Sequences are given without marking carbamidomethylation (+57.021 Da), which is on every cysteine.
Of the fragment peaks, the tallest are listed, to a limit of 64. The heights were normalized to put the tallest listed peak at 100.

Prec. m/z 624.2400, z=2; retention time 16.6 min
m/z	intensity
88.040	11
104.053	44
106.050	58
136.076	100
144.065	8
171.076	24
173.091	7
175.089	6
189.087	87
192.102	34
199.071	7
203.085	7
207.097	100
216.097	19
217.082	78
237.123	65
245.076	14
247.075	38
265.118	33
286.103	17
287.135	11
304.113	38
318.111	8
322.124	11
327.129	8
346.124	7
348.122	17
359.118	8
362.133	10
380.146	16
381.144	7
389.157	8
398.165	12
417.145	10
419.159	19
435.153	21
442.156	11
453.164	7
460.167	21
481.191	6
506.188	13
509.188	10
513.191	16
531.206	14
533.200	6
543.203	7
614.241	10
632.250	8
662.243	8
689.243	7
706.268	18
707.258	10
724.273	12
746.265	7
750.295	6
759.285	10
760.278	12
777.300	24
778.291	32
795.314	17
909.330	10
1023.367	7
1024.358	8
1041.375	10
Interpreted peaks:
y1-H2O 88.040
imm. M 104.053
y1 106.050
imm. Y 136.076
int. TA 173.091
int. AM-CO 175.089
y2-H2O 189.087
int. TD-H2O 199.071
int. AM 203.085
y2 207.097
int. NT 216.097
int. TD 217.082
a2 237.123
int. DE 245.076
int. MD 247.075
b2 265.118
int. NTA 287.135
y3-H2O 304.113
int. AMD 318.111
y3 322.124
int. TDE 346.124
int. MDT 348.122
int. DEN 359.118
b3-H2O 362.133
b3 380.146
int. TAMD 419.159
y4-H2O 435.153
y4 453.164
int. TDEN 460.167
a4 481.191
y5-H2O 506.188
b4 509.188
b6-H2O 706.268
b6-NH3 707.258
b6 724.273
b7-H2O 777.300
b7-NH3 778.291
b7 795.314
b8-NH3 909.330
b9-H2O 1023.367
b9-NH3 1024.358
b9 1041.375
Proposed peptides: {"YTDENTAMDTS": "99%"}
Modifications: none; Cleavages seen: 8 of 10

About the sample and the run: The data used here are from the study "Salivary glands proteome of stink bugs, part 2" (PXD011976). The sample was obtained from Nezara viridula. Conditions of this sample: material: salivary glands; sex and stage: mature female; extract: soluble protein extract, trypsin digest. The digest was prepared with trypsin. MS instrument: Q Exactive Plus.